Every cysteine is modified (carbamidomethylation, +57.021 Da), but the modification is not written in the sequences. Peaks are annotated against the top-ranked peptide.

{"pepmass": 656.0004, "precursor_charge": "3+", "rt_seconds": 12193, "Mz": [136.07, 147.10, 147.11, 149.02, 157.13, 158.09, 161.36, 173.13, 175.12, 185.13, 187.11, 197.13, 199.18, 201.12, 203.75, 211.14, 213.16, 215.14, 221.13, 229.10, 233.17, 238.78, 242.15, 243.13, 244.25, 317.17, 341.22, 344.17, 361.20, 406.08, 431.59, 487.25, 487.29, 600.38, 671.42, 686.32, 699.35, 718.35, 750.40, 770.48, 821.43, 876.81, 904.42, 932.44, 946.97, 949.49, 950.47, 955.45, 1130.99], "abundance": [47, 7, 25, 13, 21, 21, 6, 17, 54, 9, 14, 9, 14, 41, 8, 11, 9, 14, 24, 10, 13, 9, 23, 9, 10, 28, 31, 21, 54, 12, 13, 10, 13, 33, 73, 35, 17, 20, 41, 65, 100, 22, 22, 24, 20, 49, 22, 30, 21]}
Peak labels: 175.12 is y(1) +R, 361.20 is y(2) +W, 750.40 is y(5) +FLE, 821.43 is y(6) +A, 949.49 is y(7) +Q, 686.32 is b(6), 904.42 is b(8) +FA, 158.09 is y(1)-NH3, 344.17 is y(2)-NH3, 187.11 is a(2)
Peptide: DVKDPMFALQAFLEWR
How sure: 0.90
Chemical formula: C92H136N22O24S; Precursor error: -1.3 ppm; Intensity explained: 34%; Backbone bonds with an ion: 7 of 15; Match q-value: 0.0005; Precursor neutral mass: 1964.979 Da; Order not shown by the fragments: D1-M6, F7-A8, F12-E14

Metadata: The sample analysed here came from Schistosoma mansoni. Sample details: material: male posterior third (back end); time: adult, 45 days after mouse infection; sex: male. The protein sample was treated with trypsin for digestion.